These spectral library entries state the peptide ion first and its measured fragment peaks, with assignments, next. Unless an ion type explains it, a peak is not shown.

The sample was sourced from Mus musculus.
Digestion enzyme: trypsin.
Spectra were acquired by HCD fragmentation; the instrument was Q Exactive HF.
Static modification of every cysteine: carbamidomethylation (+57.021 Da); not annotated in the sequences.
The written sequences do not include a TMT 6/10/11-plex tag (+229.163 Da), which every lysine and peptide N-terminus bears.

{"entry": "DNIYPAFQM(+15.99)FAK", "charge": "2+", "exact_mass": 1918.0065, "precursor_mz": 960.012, "mz_values": [120.081,136.076,169.097,230.170,276.134,316.165,317.202,345.197,376.275,431.245,442.213,444.224,447.313,459.240,544.329,572.324,594.381,677.418,707.392,735.387,741.418,805.477,875.481,903.477,952.544,1050.546,1120.635,1283.698], "intensity_values": [20,6,15,78,3,6,2,44,37,26,3,8,19,100,84,71,23,16,25,52,2,9,3,10,10,3,18,3], "ion": ["immonium F","immonium Y","int. PA","whole tag","int. FQ","int. PAF","a1","b1","y1","a2","b2-NH3","int. PAFQ","y2","b2","a3","b3","y3","y4-CH4SO","a4","b4","y4","y5-CH4SO","a6","b6","y6-CH4SO","b7","y8-CH4SO","y9-CH4SO"]}
Reliability: 0.99

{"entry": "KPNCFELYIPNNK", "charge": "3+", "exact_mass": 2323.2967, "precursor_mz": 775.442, "mz_values": [120.081,136.076,184.108,212.103,230.170,351.211,372.133,376.275,479.782,490.318,553.316,559.433,587.334,587.427,604.364,617.837,618.338,648.242,674.378,684.388,701.415,798.523,814.499,977.562,1234.660,1347.745], "intensity_values": [12,21,2,12,100,3,4,22,8,20,8,6,7,33,17,35,41,3,11,7,83,3,7,3,11,3], "ion": ["immonium F","immonium Y","int. PN-CO","int. PN","whole tag","y4^2+","int. PNC","y1","b4^2+","y2","b5^2+","a1","y3-NH3","b1","y3","b6^2+","b6^2+ isotope","int. PNCFE","b7^2+","y4-NH3","y4","b3","y5","y6","b6","b7"]}
Reliability: 0.99

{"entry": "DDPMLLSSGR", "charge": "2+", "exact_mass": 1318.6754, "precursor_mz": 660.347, "mz_values": [158.092,175.119,201.105,229.101,230.170,302.146,342.185,345.197,389.178,406.205,442.215,455.268,460.224,519.289,557.277,688.317,773.406,801.401,860.466,975.493], "intensity_values": [14,43,5,20,49,6,15,19,4,3,4,3,75,5,13,41,6,23,100,6], "ion": ["y1-NH3","y1","int. PM-CO","int. PM","whole tag","y3-NH3","int. PML","b1","y4-NH3","y4","b2-H2O","int. PMLL","b2","y5","b3","b4","a5","b5","y8","y9"]}
Reliability: 0.99

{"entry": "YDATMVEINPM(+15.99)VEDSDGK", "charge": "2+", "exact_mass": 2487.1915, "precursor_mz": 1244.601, "mz_values": [230.170,376.275,393.233,433.297,508.260,579.299,635.357,680.346,783.392,811.385,910.453,1039.497,1152.581,1158.583], "intensity_values": [100,8,9,87,59,10,39,52,11,50,36,41,13,15], "ion": ["whole tag","y1","b1","y2","b2","b3","y4","b4","a5","b5","b6","b7","b8","y9-CH4SO"]}
Reliability: 0.99

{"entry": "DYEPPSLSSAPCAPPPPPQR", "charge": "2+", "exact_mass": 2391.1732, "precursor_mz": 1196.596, "mz_values": [175.119,195.113,226.119,230.170,264.134,282.145,329.127,345.197,383.204,395.229,420.224,480.268,482.260,497.282,508.261,577.309,594.337,609.308,637.303,674.361,691.386,734.356,771.414,788.441,859.475,1116.559,1117.564,1187.588,1188.598,1276.628,1658.831,1755.879], "intensity_values": [14,7,11,33,5,12,6,100,14,10,4,33,4,12,42,20,20,62,65,16,21,6,4,36,5,17,20,4,4,5,3,12], "ion": ["y1","int. PP","int. PQ","whole tag","int. PPS-H2O","int. PPS","int. APC","b1","y3-NH3","int. PPSL","int. PPPQ","a2","int. PPSLS","y4","b2","y5-NH3","y5","a3","b3","y6-NH3","y6","b4","y7-NH3","y7","y8","y10","y10 isotope","y11","y11 isotope","b10","y16","y17"]}
Reliability: 0.99

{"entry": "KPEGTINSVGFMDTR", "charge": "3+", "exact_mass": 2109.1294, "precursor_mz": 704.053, "mz_values": [120.081,158.093,175.119,177.103,205.097,230.171,253.105,258.157,259.140,276.167,284.124,374.167,486.300,542.842,559.434,587.429,599.865,643.380,726.324,912.422,1523.714], "intensity_values": [11,11,19,3,2,57,2,2,8,100,2,2,15,4,4,10,10,4,10,7,4], "ion": ["immonium F","y1-NH3","y1","int. GF-CO","int. GF","whole tag","y4-NH3^2+","y2-H2O","y2-NH3","y2","int. PEG","y3-NH3","b5^2+","b6^2+","a1","b1","b7^2+","b8^2+","y6","y8","y14"]}
Reliability: 0.99